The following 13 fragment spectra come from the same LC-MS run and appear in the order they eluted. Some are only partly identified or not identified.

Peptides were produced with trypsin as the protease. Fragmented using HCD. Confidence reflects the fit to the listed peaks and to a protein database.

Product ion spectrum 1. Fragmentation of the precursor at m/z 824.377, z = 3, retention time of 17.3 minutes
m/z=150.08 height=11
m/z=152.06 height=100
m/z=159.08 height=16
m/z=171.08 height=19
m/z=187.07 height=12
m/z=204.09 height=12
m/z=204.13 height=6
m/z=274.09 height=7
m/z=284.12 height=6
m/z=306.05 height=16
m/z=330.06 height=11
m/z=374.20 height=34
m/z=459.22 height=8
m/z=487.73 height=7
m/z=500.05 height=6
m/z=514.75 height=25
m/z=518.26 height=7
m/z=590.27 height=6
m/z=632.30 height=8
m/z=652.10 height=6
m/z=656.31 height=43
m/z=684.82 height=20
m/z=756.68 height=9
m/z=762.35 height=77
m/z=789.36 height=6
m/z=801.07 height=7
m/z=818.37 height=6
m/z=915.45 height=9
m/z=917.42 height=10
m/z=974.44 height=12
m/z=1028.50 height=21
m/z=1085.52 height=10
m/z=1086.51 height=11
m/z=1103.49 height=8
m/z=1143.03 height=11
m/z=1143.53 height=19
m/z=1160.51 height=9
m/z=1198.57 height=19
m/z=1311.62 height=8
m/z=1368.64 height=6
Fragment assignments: y(2) +GK = 204.13, y(4) +P(ox)G = 374.20, y(6) +GS = 518.26, y(7) +N = 632.30, y(10) +P(ox)GI = 915.45, y(11) +P(ox) = 1028.50, y(11)²⁺ = 514.75, y(12) +G = 1085.52, y(13) +P(ox) = 1198.57, y(14) +P(ox) = 1311.62, y(14)²⁺ = 656.31, y(15) +G = 1368.64, y(15)²⁺ = 684.82, y(24)²⁺ = 1086.51, y(25)²⁺ +P(ox) = 1143.03, y(25)³⁺ = 762.35, b(2) +GE = 187.07, b(12) = 1103.49, b(13) +G = 1160.51, a(2) = 159.08, parent-H2O³⁺ = 818.37, internal-P(ox)G = 171.08, internal-GP(ox)P(ox) = 284.12, internal-P(ox)GPQGH = 590.27, y(25)²⁺ M+1 = 1143.53
Top hit: GEP(ox)GPQGHAGAQGP(ox)P(ox)GP(ox)P(ox)GINGSP(ox)GGK (prob. 0.35)

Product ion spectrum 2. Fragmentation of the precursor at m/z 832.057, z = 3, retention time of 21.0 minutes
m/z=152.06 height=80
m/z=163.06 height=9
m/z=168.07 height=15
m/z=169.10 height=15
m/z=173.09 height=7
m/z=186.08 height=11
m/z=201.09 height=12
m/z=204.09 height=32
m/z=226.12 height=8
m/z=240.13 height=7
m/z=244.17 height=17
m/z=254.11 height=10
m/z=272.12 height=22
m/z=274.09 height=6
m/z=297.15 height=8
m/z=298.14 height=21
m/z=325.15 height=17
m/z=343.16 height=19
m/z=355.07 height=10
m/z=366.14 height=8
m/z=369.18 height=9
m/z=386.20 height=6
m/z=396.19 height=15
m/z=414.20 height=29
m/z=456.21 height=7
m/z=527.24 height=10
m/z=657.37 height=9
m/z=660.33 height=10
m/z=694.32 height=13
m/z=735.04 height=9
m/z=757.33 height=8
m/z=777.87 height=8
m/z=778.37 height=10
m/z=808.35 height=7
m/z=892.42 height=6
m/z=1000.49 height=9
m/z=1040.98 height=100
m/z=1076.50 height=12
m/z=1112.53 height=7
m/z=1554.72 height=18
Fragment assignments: y(2) +PK = 244.17, y(9) = 1000.49, y(15) = 1554.72, y(15)²⁺ = 777.87, y(18)²⁺ +SAA = 892.42, y(21)²⁺ +PAE = 1040.98, y(22)²⁺ +A = 1076.50, b(2) +EA = 201.09, b(3) +A = 272.12, b(4) +A = 343.16, b(5) +A = 414.20, b(3)-H2O = 254.11, b(4)-H2O = 325.15, b(5)-H2O = 396.19, a(2) = 173.09, a(5) = 386.20, internal-AP = 169.10, internal-AAP = 240.13, internal-PAAG = 297.15, internal-PAE = 298.14, internal-APAE = 369.18, internal-PAESA = 456.21, internal-PAESAA = 527.24, y(15)²⁺ M+1 = 778.37
Top hit: EAAAAPAESAAPAAGEEPSKEEGEPK (prob. 0.90)

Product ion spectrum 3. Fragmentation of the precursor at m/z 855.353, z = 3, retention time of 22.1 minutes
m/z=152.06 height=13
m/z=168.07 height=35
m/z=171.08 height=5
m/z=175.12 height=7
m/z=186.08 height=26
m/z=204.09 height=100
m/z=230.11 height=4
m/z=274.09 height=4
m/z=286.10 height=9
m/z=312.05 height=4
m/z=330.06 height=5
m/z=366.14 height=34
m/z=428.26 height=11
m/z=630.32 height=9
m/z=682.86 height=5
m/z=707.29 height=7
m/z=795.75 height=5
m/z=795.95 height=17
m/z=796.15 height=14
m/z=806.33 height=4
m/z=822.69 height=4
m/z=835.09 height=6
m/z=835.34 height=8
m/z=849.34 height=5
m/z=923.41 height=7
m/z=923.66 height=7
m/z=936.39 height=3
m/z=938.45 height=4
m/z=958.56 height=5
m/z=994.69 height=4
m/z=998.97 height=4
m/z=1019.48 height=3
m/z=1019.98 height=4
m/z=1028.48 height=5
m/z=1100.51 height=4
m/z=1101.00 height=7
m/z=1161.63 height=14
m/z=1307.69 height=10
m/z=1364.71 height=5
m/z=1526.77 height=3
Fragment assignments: y(1) +R = 175.12, y(4) +PGV = 428.26, y(12)²⁺ = 707.29, b(3) +AAS = 230.11, y(14)-NH3²⁺ = 806.33, parent-H3PO4³⁺ = 822.69, parent-H2O³⁺ = 849.34
Top hit: AASDGQYENQSPEATS(ph)PRS(ph)PGVR (prob. 0.45); or AASDGQYENQSPEAT(ph)SPRS(ph)PGVR (prob. 0.05)
Localization is not certain.

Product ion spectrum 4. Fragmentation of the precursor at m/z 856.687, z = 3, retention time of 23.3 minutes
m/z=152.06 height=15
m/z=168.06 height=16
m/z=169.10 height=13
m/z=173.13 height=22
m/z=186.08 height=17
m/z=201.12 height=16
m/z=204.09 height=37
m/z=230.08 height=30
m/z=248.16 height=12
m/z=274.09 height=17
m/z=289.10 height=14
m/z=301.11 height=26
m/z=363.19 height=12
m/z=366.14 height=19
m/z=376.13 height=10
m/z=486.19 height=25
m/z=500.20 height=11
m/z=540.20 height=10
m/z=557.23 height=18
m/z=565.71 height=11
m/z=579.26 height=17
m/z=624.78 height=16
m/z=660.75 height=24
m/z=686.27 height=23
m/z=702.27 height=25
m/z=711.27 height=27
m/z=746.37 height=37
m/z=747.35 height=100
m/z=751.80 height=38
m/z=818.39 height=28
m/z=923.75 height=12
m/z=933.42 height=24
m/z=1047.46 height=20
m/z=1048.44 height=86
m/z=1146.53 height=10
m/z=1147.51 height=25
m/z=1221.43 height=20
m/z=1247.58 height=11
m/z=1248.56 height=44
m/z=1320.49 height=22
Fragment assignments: y(2) +TK = 248.16, y(3) +N(deam) = 363.19, y(5) +SE = 579.26, y(7) +PA = 747.35, y(8) +A = 818.39, y(9) +D = 933.42, y(10) +D = 1048.44, y(11) +V = 1147.51, y(12) +T = 1248.56, y(12)²⁺ = 624.78, b(2) +ND = 230.08, b(3) +A = 301.11, b(5) +GQ = 486.19, b(6) +A = 557.23, b(7) +E = 686.27, b(11) = 1221.43, b(12) +V = 1320.49, b(6)-NH3 = 540.20, internal-AP = 169.10, internal-VT-CO = 173.13, internal-VT = 201.12, internal-C(cam)Q = 289.10, internal-SC(cam)Q = 376.13, internal-PASEN(deam) = 500.20
Top hit: NDAGQAEC(cam)SC(cam)QVTVDDAPASEN(deam)TK (prob. 0.99)

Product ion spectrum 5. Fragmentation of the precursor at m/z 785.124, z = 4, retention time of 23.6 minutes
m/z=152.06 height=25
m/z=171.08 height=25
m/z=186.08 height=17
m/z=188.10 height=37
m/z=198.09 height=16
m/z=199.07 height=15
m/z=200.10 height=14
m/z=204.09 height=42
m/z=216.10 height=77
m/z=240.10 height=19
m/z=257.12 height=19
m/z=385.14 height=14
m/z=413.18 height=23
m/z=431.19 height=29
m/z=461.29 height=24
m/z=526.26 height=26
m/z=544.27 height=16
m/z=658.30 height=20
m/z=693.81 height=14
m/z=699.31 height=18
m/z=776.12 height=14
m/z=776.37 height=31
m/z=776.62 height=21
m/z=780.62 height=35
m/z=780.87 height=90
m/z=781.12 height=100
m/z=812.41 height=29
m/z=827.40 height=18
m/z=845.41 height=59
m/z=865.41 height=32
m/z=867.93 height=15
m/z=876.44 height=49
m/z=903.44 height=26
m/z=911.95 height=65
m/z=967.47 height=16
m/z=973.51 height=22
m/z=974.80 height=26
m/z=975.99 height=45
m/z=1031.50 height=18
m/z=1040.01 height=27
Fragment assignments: y(3) +WKK = 461.29, y(7) = 845.41, y(8) +K = 973.51, y(14)²⁺ = 812.41, y(15)²⁺ +Q = 876.44, y(16)²⁺ +A = 911.95, y(17)²⁺ +Q = 975.99, y(18)²⁺ +Q = 1040.01, y(22)³⁺ = 827.40, y(23)³⁺ +N = 865.41, y(26)³⁺ +NTI = 974.80, b(2) +NT = 216.10, b(4) +NT = 431.19, b(5) +I = 544.27, y(15)-NH3²⁺ = 867.93, y(16)-NH3²⁺ = 903.44, y(17)-NH3²⁺ = 967.47, y(18)-NH3²⁺ = 1031.50, b(2)-H2O = 198.09, b(2)-NH3 = 199.07, b(4)-H2O = 413.18, b(5)-H2O = 526.26, a(2) = 188.10, parent-H2O⁴⁺ = 780.62, parent-NH3⁴⁺ = 780.87, internal-QA = 200.10, internal-QQ = 257.12, internal-PGDD = 385.14, internal-PGDDWK = 699.31, parent-NH3⁴⁺ M+1 = 781.12
Top hit: NTNTINN(deam)GTQQQAQSM(ox)TTTIKPGDDWKK (prob. 0.80); or NTNTIN(deam)NGTQQQAQSM(ox)TTTIKPGDDWKK (prob. 0.10)
Localization is not certain.

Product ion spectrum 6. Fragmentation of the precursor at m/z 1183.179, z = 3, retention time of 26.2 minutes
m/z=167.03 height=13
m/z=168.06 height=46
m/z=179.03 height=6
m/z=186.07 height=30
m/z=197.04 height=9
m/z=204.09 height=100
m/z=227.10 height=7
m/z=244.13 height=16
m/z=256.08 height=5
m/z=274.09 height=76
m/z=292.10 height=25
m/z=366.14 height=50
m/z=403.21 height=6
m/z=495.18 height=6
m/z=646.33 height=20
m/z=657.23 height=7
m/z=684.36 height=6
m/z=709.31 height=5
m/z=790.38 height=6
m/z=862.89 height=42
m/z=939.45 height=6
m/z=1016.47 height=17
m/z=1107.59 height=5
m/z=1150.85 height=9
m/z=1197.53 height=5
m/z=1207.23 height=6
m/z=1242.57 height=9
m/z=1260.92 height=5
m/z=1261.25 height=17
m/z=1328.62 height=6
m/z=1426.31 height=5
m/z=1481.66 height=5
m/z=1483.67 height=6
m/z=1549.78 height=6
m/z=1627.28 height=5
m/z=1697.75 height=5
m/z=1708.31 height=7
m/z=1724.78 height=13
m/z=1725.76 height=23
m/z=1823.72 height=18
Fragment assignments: y(2) +PQ = 244.13, y(6) = 646.33, y(8) +GS = 790.38, y(10) +PE = 1016.47, y(12) +PE = 1242.57, y(15) +GPS = 1483.67, y(18) +PGS = 1724.78, y(18)²⁺ = 862.89, b(6) = 684.36, b(16) = 1823.72, y(2)-NH3 = 227.10, b(9)-H3PO4 = 939.45, b(11)-H3PO4 = 1197.53, internal-PPAH = 403.21
Top hit: RLEEGVAS(ph)DEEAEEAQPGSGPSPEPEGSPPAHPQ (prob. 0.90)

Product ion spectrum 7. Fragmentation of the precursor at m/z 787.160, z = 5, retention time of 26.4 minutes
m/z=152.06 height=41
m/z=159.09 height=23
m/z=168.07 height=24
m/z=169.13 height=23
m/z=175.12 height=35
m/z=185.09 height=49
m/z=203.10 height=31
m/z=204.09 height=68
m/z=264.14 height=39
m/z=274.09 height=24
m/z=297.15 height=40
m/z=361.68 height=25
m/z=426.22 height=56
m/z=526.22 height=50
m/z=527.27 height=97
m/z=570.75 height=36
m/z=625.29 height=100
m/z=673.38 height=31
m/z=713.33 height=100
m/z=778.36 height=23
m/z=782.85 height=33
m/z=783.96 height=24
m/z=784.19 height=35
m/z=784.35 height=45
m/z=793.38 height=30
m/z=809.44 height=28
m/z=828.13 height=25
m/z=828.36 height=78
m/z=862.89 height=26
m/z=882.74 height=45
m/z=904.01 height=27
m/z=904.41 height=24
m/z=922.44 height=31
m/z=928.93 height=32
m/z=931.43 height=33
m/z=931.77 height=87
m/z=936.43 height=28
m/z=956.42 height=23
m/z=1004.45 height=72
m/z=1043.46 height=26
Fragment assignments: y(1) +R = 175.12, y(4) +GGH = 426.22, y(5) +T = 527.27, y(5)²⁺ = 264.14, y(7) +GE = 713.33, y(8) +D = 828.36, y(9) +Q = 956.42, y(10) +S = 1043.46, y(11)²⁺ +P = 570.75, y(18)²⁺ = 928.93, y(28)³⁺ = 1004.45, b(7) = 625.29, b(9) +PA = 793.38, b(27)³⁺ = 931.43, b(10)-NH3 = 904.41, a(2) = 169.13, internal-SP = 185.09, internal-QPA = 297.15, internal-PGGGEQ = 526.22, immonium W = 159.09, b(27)³⁺ M+1 = 931.77
Top hit: VPGGGEQPAQPN(deam)GWQYHSPSRPGSTAFPSQDGETGGHR (prob. 0.85)

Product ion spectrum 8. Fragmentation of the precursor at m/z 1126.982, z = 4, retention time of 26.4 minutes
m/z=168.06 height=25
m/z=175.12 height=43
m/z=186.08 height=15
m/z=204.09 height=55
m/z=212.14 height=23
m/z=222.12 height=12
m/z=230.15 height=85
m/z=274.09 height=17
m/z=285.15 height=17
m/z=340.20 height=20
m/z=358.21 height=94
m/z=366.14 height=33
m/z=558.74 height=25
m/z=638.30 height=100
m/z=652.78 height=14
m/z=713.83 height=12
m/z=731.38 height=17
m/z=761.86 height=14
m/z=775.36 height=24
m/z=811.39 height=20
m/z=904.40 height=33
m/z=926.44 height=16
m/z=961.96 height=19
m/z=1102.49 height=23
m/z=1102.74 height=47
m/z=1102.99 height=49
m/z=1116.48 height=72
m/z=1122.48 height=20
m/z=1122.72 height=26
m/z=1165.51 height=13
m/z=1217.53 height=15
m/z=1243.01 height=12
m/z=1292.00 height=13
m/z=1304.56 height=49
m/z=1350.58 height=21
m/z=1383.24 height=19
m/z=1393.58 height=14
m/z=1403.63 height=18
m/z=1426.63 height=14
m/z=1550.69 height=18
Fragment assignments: y(1) +R = 175.12, y(6) = 638.30, y(7) +H = 775.36, y(8) +E = 904.40, y(10) +PD = 1116.48, y(10)²⁺ = 558.74, y(11) +T = 1217.53, y(12) +S = 1304.56, y(12)²⁺ = 652.78, y(13) +V = 1403.63, y(14) +F = 1550.69, y(20)²⁺ = 1122.48, y(23)²⁺ +GDS(ph) = 1292.00, y(37)³⁺ = 1383.24, b(2) +TK = 230.15, b(3) +Q = 358.21, b(13)²⁺ = 761.86, b(14)²⁺ +V = 811.39, b(16)²⁺ +TE = 926.44, b(17)²⁺ +A = 961.96, y(23)-H3PO4²⁺ = 1243.01, y(26)-H3PO4²⁺ = 1393.58, b(2)-H2O = 212.14, b(3)-H2O = 340.20, parent-H3PO4⁴⁺ = 1102.49, parent-NH3⁴⁺ = 1122.72, parent-H3PO4⁴⁺ M+1 = 1102.74, parent-H3PO4⁴⁺ M+2 = 1102.99
Top hit: TKQPQENTTHVEEVTEAGDS(ph)EGEQSYFVSTPDEHPGGHDR (prob. 0.70); or TKQPQENTTHVEEVTEAGDSEGEQS(ph)YFVSTPDEHPGGHDR (prob. 0.15)
Localization is not certain.

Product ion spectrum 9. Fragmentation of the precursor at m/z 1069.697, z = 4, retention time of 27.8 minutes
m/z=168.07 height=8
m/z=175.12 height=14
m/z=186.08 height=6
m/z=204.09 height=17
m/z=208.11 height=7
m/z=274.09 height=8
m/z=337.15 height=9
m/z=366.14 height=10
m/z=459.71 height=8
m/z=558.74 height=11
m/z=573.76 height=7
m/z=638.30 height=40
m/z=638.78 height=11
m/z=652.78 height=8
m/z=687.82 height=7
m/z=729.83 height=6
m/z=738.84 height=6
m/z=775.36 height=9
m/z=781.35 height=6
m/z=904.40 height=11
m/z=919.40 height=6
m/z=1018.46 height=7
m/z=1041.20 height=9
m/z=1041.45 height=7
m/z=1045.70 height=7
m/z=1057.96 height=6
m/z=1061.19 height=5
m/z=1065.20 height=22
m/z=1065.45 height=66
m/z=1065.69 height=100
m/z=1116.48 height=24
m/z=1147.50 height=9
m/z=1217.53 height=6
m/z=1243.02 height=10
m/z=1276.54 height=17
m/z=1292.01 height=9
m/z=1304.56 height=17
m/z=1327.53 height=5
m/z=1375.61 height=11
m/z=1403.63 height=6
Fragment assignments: y(1) +R = 175.12, y(6) = 638.30, y(7) +H = 775.36, y(8) +E = 904.40, y(10) +PD = 1116.48, y(10)²⁺ = 558.74, y(11) +T = 1217.53, y(12) +S = 1304.56, y(12)²⁺ = 652.78, y(13) +V = 1403.63, y(19)²⁺ = 1057.96, y(23)²⁺ = 1292.01, y(24)²⁺ +A = 1327.53, y(23)-H3PO4²⁺ = 1243.02, b(2)-H2O = 208.11, b(3)-NH3 = 337.15, b(7)-H2O = 781.35, b(8)-NH3 = 919.40, b(8)-H2O²⁺ = 459.71, b(9)-NH3 = 1018.46, b(10)-NH3 = 1147.50, b(10)-H2O²⁺ = 573.76, b(11)-NH3 = 1276.54, b(12)-NH3 = 1375.61, b(12)-H2O²⁺ = 687.82, b(13)-NH3²⁺ = 738.84, parent-NH3⁴⁺ = 1065.45, parent-NH3⁴⁺ M+1 = 1065.69
Top hit: QPQENTTHVEEVTEAGDS(ph)EGEQSYFVSTPDEHPGGHDR (prob. 0.65); or QPQENTTHVEEVTEAGDSEGEQS(ph)YFVSTPDEHPGGHDR (prob. 0.15)
Localization is not certain.

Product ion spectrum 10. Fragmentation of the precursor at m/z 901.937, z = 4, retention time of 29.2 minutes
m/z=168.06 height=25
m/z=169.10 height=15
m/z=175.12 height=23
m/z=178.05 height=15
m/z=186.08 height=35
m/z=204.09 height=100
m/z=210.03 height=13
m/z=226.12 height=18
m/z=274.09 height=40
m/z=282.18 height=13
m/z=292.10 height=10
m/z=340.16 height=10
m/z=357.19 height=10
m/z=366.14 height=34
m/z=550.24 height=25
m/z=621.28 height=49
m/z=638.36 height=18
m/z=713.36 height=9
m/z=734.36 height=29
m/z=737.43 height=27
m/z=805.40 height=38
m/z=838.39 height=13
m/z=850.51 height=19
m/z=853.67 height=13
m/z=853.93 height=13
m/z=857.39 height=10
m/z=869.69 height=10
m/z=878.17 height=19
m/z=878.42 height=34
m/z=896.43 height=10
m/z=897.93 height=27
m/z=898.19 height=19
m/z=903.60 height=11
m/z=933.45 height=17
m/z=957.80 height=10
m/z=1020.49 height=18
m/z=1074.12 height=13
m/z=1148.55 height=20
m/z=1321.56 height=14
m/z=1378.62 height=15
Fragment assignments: y(1) +R = 175.12, y(4) +SC(cam)Q = 550.24, y(5) +A = 621.28, y(6) +L = 734.36, y(7) +A = 805.40, y(8) +Q = 933.45, y(9) +S = 1020.49, y(11) +GA = 1148.55, y(24)²⁺ = 1321.56, b(3) +KNN = 357.19, b(6) +PAI = 638.36, b(7) +V = 737.43, b(8) +I = 850.51, b(27)³⁺ = 957.80, b(2)-NH3 = 226.12, b(3)-NH3 = 340.16, internal-PAI = 282.18
Top hit: KNNPAIVIIGNN(deam)GQIHYDHQNDGASQALASC(cam)QR (prob. 0.60); or KNNPAIVIIGN(deam)NGQIHYDHQNDGASQALASC(cam)QR (prob. 0.10); or KNNPAIVIIGNNGQIHYDHQN(deam)DGASQALASC(cam)QR (prob. 0.10)
Localization is not certain.

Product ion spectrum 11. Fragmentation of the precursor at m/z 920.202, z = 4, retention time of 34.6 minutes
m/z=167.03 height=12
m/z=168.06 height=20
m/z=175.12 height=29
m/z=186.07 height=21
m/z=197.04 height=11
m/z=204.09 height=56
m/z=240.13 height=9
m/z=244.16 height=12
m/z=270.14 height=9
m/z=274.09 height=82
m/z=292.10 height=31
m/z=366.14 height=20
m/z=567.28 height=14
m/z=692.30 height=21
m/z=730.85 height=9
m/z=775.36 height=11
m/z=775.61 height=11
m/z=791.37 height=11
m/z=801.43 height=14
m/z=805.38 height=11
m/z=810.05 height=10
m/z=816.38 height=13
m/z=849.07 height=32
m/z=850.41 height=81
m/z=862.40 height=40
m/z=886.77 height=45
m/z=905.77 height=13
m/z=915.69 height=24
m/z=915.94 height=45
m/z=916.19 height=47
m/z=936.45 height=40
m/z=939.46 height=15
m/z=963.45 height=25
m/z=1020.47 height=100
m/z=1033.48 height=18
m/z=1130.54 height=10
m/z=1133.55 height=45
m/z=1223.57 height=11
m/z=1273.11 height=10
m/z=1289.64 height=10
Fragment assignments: y(1) +R = 175.12, y(5) = 692.30, y(6) +L = 805.38, y(7) +G = 862.40, y(8) +T = 963.45, y(9) +G = 1020.47, y(10) +L = 1133.55, y(10)²⁺ = 567.28, y(12) +GV = 1289.64, b(13)²⁺ = 730.85, b(16)²⁺ +PAA = 850.41, b(24)²⁺ = 1223.57, b(25)²⁺ +V = 1273.11, b(25)³⁺ = 849.07, b(26)³⁺ +L = 886.77, b(27)³⁺ +G = 905.77, b(28)³⁺ +T = 939.46, b(3)-H2O = 270.14, b(16)-H3PO4²⁺ = 801.43, parent-H2O⁴⁺ = 915.69, parent-NH3⁴⁺ = 915.94, internal-PAA = 240.13, parent-NH3⁴⁺ M+1 = 916.19
Top hit: STVC(cam)KPRS(ph)PKPAAPAAPPFSSSSGVLGTGLC(cam)ELDR (prob. 0.55); or S(ph)TVC(cam)KPRSPKPAAPAAPPFSSSSGVLGTGLC(cam)ELDR (prob. 0.20); or ST(ph)VC(cam)KPRSPKPAAPAAPPFSSSSGVLGTGLC(cam)ELDR (prob. 0.10)
Localization is not certain.

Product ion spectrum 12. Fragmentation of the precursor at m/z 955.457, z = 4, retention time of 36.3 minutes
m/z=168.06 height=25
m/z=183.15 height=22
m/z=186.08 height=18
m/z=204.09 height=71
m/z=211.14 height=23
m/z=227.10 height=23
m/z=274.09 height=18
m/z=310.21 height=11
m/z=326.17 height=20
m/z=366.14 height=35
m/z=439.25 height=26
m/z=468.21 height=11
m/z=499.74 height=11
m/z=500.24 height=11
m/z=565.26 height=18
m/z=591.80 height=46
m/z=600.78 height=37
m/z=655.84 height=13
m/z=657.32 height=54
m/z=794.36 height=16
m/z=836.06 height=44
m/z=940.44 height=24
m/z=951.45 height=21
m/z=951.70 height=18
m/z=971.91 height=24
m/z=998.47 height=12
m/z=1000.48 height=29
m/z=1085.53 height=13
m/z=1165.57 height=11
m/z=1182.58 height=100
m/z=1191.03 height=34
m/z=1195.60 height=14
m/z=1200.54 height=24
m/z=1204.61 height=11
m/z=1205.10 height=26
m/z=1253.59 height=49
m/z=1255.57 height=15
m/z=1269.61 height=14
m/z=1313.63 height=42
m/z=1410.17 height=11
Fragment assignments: y(11) = 1085.53, y(12) +P = 1182.58, y(12)²⁺ = 591.80, y(13)²⁺ +K = 655.84, y(24)²⁺ = 1253.59, y(24)³⁺ = 836.06, b(8) = 998.47, b(8)²⁺ = 499.74, b(9)²⁺ +M = 565.26, b(10) +A = 1200.54, b(10)²⁺ = 600.78, b(11) +L = 1313.63, b(11)²⁺ = 657.32, y(24)-H3PO4²⁺ = 1204.61, internal-LP-CO = 183.15, internal-LP = 211.14, internal-PSESV = 500.24, y(24)-H3PO4²⁺ M+1 = 1205.10
Top hit: KHNLFEDNMALPSESVS(ph)SLTDLKPPTGSNQASPAR (prob. 0.15); or KHNLFEDNMALPSES(ph)VSSLTDLKPPTGSNQASPAR (prob. 0.15); or KHNLFEDNMALPSESVSS(ph)LTDLKPPTGSNQASPAR (prob. 0.15); or KHNLFEDNMALPSESVSSLT(ph)DLKPPTGSNQASPAR (prob. 0.05)
Localization is not certain.

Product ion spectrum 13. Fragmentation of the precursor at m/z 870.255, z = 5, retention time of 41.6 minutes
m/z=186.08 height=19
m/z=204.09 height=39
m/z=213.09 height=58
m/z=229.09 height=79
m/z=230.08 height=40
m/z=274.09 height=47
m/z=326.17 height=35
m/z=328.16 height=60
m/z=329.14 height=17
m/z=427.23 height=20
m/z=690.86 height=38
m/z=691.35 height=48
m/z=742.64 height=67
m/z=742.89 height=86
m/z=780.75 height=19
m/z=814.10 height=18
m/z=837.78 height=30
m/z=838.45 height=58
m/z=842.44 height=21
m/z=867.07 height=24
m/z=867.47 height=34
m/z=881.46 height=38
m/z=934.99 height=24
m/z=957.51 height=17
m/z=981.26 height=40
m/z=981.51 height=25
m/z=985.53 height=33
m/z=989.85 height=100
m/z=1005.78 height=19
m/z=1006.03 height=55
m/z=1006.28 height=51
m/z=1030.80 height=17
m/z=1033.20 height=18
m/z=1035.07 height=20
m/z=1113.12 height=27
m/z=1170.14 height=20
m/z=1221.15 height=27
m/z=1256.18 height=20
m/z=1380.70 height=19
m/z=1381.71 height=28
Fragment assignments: y(15)²⁺ = 867.47, y(17)²⁺ +HV = 985.53, y(18)²⁺ +V = 1035.07, y(20)²⁺ +GV = 1113.12, y(21)²⁺ +N = 1170.14, y(22)³⁺ +T = 814.10, y(23)²⁺ +A = 1256.18, y(23)³⁺ = 837.78, y(24)³⁺ +M = 881.46, y(26)³⁺ +DI = 957.51, y(27)³⁺ +P = 989.85, b(2) +NN = 229.09, b(3) +V = 328.16, b(4) +V = 427.23, b(13) = 1380.70, b(13)²⁺ = 690.86, b(28)³⁺ = 981.51, b(8)-NH3 = 838.45, internal-PD = 213.09, internal-EPV = 326.17, b(13)²⁺ M+1 = 691.35, b(13) M+1 = 1381.71
Top hit: NNVVSVNKEPVAEPDIMATNGVVHVITNVLQPPAN(deam)RPQER (prob. 0.40); or NNVVSVNKEPVAEPDIMATNGVVHVITN(deam)VLQPPANRPQER (prob. 0.35)
Localization is not certain.